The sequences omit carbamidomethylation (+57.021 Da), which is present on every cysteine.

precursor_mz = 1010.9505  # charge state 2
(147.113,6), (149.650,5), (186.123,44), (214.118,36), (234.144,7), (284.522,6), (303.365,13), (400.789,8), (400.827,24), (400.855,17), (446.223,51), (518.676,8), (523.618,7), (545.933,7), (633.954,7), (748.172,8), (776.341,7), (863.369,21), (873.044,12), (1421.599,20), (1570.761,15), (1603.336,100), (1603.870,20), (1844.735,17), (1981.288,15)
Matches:
1) NVVDATSDENLSSQDPDSK	highly likely, 90%
PTMs: none | Formula: C80H129N23O38 | Monoisotopic mass: 2019.8869 Da | Error: -0.2 ppm | Explained intensity: 40% | Bonds covered: 7 of 18 | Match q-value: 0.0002 | Taxon: Schistosoma mansoni | Precursor neutral mass: 2019.886 Da | Order not fixed by the main ion series: N1-V2, V3-T6, S7-L11, S13-D15, P16-D17
Ions assigned:
y1	147.11
y2	234.14
y4	446.22
y7	776.34
y8	863.37
y13	1421.60
b2	214.12
a2	186.12

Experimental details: The sample originates from Schistosoma mansoni. The proteins were cleaved with trypsin. The instrument in this experiment was Q Exactive HF.